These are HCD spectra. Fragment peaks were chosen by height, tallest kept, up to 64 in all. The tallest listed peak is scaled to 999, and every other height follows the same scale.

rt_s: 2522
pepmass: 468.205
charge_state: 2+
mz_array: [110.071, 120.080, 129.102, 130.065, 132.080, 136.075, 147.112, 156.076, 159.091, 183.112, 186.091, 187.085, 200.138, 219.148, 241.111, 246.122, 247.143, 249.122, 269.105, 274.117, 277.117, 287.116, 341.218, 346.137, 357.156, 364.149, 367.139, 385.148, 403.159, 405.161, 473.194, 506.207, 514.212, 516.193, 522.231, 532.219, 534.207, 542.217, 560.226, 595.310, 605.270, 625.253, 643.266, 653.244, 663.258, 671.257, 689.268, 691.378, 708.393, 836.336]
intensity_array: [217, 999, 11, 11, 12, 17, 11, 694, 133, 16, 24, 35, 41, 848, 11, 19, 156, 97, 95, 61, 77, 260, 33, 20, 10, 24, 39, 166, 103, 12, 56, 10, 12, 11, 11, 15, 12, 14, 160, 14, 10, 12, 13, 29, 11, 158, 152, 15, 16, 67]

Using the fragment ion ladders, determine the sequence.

Precursor at m/z 468.205 and 2+, hence neutral mass 934.395 Da.

y fragments, read from the C-terminus, starting with one water and one proton (19.018):
y1 156.076: +137.058 = H
y2 287.116: +131.040 = M
y3 473.194: +186.078 = W
y4 560.226: +87.032 = S
y5 689.268: +129.042 = E
y6 836.336: +147.068 = F
Remainder from the last y ion to MH+: 99.07 = V

Result: VFESWMH, 934.401 Da (calculated).

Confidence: 99%
Peak labels:
120.080	F immonium
219.148	a2
156.076	y1
287.116	y2
110.071	H immonium
385.148	internal ESW-H2O
560.226	y4
671.257	y5-H2O
247.143	b2
689.268	y5
159.091	W immonium
403.159	internal ESW
249.122	internal FE-CO
269.105	y2-H2O
277.117	internal FE
836.336	y6
274.117	internal SW
473.194	y3
364.149	internal FES
346.137	internal FES-H2O
246.122	internal SW-CO
542.217	y4-H2O